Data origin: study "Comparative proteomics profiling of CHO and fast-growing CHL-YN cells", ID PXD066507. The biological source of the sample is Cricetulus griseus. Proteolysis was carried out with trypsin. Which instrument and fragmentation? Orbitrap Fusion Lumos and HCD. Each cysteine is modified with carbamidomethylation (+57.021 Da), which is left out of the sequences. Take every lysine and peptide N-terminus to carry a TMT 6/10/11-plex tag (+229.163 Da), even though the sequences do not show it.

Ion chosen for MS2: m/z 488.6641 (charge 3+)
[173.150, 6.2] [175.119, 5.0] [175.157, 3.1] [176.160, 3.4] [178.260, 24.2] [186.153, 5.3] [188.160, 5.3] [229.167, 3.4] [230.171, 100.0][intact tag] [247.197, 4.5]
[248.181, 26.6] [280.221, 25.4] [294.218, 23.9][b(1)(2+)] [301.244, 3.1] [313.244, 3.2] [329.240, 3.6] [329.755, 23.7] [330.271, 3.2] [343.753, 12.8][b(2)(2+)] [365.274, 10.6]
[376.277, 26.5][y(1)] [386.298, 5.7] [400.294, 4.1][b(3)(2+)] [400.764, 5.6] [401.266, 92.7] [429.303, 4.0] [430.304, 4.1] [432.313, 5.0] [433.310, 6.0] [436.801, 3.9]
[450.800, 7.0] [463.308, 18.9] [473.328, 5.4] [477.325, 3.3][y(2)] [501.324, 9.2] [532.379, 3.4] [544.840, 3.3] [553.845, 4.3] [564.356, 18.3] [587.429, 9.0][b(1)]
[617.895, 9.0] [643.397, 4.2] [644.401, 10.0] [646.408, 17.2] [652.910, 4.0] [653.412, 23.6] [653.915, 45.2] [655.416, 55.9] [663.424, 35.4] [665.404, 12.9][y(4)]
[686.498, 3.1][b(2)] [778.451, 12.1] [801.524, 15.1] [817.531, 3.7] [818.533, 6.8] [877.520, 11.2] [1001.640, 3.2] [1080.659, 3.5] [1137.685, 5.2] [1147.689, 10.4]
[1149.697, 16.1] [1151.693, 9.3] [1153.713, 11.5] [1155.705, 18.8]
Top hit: KVISTTK
Probability: 85%
Close rivals: none in contention
Molecular formula: C58[13C]12H125N12[15N]3O17
Monoisotopic mass: 1462.9691 Da
Mass error: +0.9 ppm
Cleavages seen: 5 of 6
Observed mass: 1462.970 Da
Likely co-fragmented peptide: KVDVTSK (3+), giving y(2) 463.308; y(3) 564.356; y(4) 663.424; y(5) 778.451; b(3) 801.524; y(6) 877.520; b(5) 1001.640